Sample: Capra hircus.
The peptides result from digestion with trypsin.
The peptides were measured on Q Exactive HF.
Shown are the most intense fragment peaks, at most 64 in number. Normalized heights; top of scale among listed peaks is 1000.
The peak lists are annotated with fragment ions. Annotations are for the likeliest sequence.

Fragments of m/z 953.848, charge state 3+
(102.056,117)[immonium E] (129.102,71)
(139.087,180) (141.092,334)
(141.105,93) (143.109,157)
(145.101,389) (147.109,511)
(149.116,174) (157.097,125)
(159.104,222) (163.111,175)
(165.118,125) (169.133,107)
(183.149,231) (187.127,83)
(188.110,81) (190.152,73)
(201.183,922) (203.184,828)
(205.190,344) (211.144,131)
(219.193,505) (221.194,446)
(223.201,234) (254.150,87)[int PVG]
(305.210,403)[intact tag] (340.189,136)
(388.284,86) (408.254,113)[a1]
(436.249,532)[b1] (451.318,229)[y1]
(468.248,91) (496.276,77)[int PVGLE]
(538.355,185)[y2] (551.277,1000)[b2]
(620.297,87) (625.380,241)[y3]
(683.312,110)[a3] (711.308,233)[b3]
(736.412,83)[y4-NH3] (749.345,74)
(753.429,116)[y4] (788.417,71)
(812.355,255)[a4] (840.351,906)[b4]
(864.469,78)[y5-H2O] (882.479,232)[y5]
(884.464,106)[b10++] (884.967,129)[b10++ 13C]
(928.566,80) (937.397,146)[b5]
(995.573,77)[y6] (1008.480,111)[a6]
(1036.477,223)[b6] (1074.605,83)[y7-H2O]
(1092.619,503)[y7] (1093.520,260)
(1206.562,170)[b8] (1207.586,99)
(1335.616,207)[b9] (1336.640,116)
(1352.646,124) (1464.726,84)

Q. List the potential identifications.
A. (itraq8)-MDC(cam)EPVGLEK(itraq8)PIEQSSK(itraq8), probability 99%

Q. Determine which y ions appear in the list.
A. y1, y2, y3, y4, y5, y6 and y7.

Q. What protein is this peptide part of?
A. Scaffold attachment factor B2 (SAFB2, A0A452FZ05), residues 305 to 321 (not unique: other genes encoding it, 6).

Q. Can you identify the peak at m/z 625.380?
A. m/z 625.380 is assigned as y3, that is, the last 3 residues (SSK), charge 1+.

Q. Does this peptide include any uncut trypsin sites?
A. None were missed.